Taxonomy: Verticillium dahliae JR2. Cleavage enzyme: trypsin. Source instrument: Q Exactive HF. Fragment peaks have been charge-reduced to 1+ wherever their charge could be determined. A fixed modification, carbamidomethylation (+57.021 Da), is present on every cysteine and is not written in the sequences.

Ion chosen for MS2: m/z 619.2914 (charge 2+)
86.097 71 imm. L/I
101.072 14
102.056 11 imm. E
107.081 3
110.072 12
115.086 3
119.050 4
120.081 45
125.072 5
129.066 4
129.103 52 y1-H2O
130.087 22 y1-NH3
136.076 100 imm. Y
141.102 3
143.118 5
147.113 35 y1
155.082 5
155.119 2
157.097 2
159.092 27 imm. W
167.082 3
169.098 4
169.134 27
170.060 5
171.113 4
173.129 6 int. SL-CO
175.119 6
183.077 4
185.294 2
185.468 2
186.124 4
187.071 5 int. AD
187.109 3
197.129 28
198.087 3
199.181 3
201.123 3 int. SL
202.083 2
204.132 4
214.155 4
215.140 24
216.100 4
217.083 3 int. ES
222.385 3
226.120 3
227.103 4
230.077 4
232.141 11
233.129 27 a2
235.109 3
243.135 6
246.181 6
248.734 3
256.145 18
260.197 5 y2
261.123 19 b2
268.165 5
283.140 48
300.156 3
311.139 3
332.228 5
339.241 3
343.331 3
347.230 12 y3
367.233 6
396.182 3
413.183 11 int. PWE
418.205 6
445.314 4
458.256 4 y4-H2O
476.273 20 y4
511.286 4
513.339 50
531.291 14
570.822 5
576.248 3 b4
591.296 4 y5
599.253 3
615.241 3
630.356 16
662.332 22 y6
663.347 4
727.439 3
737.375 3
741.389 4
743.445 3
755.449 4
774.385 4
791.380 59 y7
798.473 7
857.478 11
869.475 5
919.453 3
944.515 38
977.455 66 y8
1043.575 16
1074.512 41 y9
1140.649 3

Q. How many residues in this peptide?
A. 10 residues.

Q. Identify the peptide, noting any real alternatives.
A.
  YPWEADESLK (very high)

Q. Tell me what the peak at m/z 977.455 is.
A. m/z 977.455: y8, the last 8 residues (WEADESLK), charge 1+.

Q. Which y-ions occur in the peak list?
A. y1, y2, y3, y4, y5, y6, y7, y8 and y9.

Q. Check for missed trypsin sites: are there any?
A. Missed cleavages: none.